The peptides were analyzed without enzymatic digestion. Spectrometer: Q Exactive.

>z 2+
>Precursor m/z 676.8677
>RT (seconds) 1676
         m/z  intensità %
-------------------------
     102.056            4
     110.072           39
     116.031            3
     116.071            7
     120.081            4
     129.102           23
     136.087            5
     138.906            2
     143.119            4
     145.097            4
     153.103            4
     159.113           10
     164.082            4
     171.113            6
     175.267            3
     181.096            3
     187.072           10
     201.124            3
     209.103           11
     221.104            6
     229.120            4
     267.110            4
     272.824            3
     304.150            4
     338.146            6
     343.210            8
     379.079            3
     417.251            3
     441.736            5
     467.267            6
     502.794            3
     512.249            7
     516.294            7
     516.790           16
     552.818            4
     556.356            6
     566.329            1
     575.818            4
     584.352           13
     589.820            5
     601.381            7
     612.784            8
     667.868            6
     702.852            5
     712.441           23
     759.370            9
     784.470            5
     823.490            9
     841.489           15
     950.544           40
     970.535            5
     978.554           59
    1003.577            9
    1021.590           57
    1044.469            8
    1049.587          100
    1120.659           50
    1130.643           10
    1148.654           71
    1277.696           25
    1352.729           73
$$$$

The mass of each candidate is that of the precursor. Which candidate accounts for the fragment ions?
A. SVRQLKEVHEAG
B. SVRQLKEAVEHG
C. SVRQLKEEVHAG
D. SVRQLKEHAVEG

D, that is, SVRQLKEHAVEG.

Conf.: 99%
Labelled peaks: immonium E (102.06); immonium H (110.07); int(AV-CO) (143.12); a(2) (159.11); int(AV) (171.11); y(2)-H2O (187.07); int(VE-CO) (201.12); int(HA) (209.10); int(VE) (229.12); int(EH) (267.11); y(3) (304.15); int(EHA) (338.15); b(3) (343.21); y(8)++ (441.74); y(5) (512.25); b(9)-H2O++ (516.29); a(5) (556.36); b(5) (584.35); prec-H2O++ (667.87); b(6) (712.44); b(7) (841.49); b(8) (978.55); a(9) (1021.59); b(9) (1049.59); a(10) (1120.66); b(10)-H2O (1130.64); b(10) (1148.65); b(11) (1277.70); prec (1352.73)